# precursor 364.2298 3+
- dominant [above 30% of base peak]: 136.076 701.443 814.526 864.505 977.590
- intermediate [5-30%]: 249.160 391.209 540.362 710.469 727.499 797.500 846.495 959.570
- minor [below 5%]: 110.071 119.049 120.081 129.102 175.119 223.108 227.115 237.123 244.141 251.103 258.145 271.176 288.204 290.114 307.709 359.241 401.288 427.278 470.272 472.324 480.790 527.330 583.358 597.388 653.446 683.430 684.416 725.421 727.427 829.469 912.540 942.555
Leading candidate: LIYSGRLRL (0.99)
Modifications: none
Formula: C50H87N15O12
Calculated mass: 1089.6659 Da
Share of listed intensity explained: 64%
Cleavages seen: 6 of 8
Source protein: Zinc finger and BTB domain-containing protein 9 (ZBTB9, Q96C00)
Measured neutral mass: 1089.668 Da
Ion assignments: 288.204: y2, 401.288: y3, 307.709: y5 2+, 701.443: y6, 864.505: y7, 977.590: y8, 271.176: y2-NH3, 540.362: y4-NH3, 597.388: y5-NH3, 683.430: y6-H2O, 684.416: y6-NH3, 846.495: y7-H2O, 480.790: y8-NH3 2+, 942.555: b8-NH3, 223.108: YS-CO internal, 251.103: YS internal, 136.076: imm(Y)

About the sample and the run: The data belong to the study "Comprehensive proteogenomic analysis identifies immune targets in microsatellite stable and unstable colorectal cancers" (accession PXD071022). Origin (species): Homo sapiens. The sample: material: primary tumor tissue (large intestine); clinical group: colorectal adenocarcinoma; extract: HLA class I peptides (W6/32 immunoprecipitation). Protease: none. The spectra were recorded on Orbitrap Ascend.